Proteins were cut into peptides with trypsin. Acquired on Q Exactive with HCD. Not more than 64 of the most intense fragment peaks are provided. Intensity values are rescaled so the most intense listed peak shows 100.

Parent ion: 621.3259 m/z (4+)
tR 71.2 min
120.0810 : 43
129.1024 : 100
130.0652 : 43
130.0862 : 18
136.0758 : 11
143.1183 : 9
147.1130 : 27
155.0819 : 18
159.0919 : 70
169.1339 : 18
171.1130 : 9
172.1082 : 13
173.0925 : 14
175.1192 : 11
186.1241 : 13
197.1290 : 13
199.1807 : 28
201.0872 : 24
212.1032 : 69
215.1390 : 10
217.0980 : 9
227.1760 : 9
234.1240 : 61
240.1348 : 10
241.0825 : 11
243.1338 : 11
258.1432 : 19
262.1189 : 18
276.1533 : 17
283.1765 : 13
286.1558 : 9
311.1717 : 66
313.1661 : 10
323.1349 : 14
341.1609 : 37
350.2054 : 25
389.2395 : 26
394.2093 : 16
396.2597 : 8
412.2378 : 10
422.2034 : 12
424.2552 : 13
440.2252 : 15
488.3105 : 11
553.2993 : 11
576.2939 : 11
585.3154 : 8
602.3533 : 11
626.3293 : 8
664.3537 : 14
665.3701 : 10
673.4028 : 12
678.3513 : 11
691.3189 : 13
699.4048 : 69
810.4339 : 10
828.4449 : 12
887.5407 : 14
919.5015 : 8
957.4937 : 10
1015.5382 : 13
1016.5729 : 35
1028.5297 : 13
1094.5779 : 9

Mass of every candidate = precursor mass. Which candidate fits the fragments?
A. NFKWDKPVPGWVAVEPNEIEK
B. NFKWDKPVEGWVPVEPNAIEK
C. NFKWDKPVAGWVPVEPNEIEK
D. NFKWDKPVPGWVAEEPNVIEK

D, NFKWDKPVPGWVAEEPNVIEK.

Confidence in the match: high, 99%
Peak annotations:
* 120.0810 = imm(F)
* 129.1024 = y1-H2O
* 130.0862 = y1-NH3
* 147.1130 = y1
* 159.0919 = imm(W)
* 234.1240 = a2
* 258.1432 = y2-H2O
* 262.1189 = b2
* 276.1533 = y2
* 311.1717 = int. PNV
* 341.1609 = int. PGW
* 350.2054 = y6 2+
* 389.2395 = y3
* 424.2552 = int. PNVI
* 488.3105 = y4
* 553.2993 = int. PNVIE
* 576.2939 = b4
* 585.3154 = b10 2+
* 602.3533 = y5
* 678.3513 = b11 2+
* 691.3189 = b5
* 699.4048 = y6
* 810.4339 = y7-H2O
* 828.4449 = y7
* 957.4937 = y8
* 1015.5382 = b8
* 1028.5297 = y9
* 1094.5779 = b9-H2O